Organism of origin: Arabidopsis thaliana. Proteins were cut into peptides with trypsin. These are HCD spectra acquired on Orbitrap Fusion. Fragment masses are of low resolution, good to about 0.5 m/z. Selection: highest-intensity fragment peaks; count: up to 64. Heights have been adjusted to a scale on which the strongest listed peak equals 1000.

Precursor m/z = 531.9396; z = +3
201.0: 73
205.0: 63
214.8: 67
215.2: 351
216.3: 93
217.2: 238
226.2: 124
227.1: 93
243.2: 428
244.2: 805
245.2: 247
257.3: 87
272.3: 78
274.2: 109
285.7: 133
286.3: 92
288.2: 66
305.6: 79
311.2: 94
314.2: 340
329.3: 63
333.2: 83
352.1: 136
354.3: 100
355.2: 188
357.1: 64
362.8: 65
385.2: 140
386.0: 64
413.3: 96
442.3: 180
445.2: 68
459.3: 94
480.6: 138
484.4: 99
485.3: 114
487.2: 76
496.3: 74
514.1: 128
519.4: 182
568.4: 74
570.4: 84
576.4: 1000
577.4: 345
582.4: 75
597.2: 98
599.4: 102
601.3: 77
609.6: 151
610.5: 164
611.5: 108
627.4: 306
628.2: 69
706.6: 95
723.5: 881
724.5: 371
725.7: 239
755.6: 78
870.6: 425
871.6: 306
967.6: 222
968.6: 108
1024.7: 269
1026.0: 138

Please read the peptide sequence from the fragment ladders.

Since the precursor at m/z 531.9396 has charge 3+, its neutral mass is 1592.797 Da.

y series, C-terminal end first, starting from the mass of water plus a proton (19.018):
y2 244.2: +225.2 = a gap, perhaps K/Q + P
y4 519.4: +275.2 = a gap, perhaps F + K/Q, or K/Q + M(+15.99)
y5 576.4: +57.0 = G
y6 723.5: +147.1 = F
y7 870.6: +147.1 = F
y8 967.6: +97.0 = P
y9 1024.7: +57.1 = G
Going from the last y ion to the whole peptide (MH+): 569.1 = an open gap

The b ladder begins at 1.007 (a proton) and is read from the N-terminus:
b2 243.2: +242.2 = a gap, perhaps E + L/I, or K/Q + N
b4 385.2: +142.0 = maybe A + A
b5 442.3: +57.1 = G
b6 570.4: +128.1 = K/Q
b7 627.4: +57.0 = G

What the steps support is [gap 242.2][gap 142.0]G(K/Q)GPFFG[gap 275.2][gap 225.2]; they leave the rest open.

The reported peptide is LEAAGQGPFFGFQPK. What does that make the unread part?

242.2 Da is LE, whose residues add up to 242.127.
142.0 Da is AA, whose residues add up to 142.074.
275.2 Da is FQ, whose residues add up to 275.127.
225.2 Da is PK, whose residues add up to 225.148.
Its calculated mass is 1592.799 Da, and the precursor gives 1592.797.

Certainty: 0.99
Peaks accounted for:
576.4  y(5)
723.5  y(6)
244.2  y(2)
243.2  b(2)
870.6  y(7)
215.2  a(2)
577.4  y(5) M+1
314.2  b(3) or b(7)(2+)
627.4  b(7)
1024.7  y(9)
967.6  y(8)
519.4  y(4)
442.3  b(5)
385.2  b(4)
226.2  y(2)-H2O or b(2)-NH3
968.6  y(8) M+1
484.4  y(8)(2+)
570.4  b(6)
628.2  b(7) M+1